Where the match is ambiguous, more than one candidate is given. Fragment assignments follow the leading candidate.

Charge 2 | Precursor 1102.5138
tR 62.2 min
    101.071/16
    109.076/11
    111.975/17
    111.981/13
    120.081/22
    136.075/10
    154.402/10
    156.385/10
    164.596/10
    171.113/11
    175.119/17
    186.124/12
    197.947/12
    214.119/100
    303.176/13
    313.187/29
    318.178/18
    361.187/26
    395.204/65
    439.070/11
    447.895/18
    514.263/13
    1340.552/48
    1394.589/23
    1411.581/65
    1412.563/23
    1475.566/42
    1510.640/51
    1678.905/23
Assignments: 175.12 is y1+ +R, 395.20 is y3+ +GY, 214.12 is b2+ +VN, 313.19 is b3+ +V, 1340.55 is y12-CH4SO+, 514.26 is b5-NH3+, 186.12 is a2+, 171.11 is int(AV), 361.19 is int(NVF), 120.08 is Imm-F, 136.08 is Imm-Y
Interpretation: VNVFAVVASC[Carbamidomethyl]ENM[Oxidation]ISGDGYR (90%)
Mods: carbamidomethylation on C10 and oxidation on M13 | Elemental formula: C93H146N26O32S2 | Monoisotopic mass: 2203.0038 Da | Matched intensity: 48% | Backbone bonds with an ion: 4 of 19 | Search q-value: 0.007 | Protein: Probable cytosol aminopeptidase (pepA, S5ZYP5) | Residues whose order the peaks leave open: V1-N2, F4-D17, G18-Y19

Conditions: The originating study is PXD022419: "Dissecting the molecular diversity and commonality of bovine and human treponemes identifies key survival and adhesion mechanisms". The sample: organism: Treponema pedis; material: cell pellet. The digesting enzyme was trypsin. Instrument for these spectra: Q Exactive.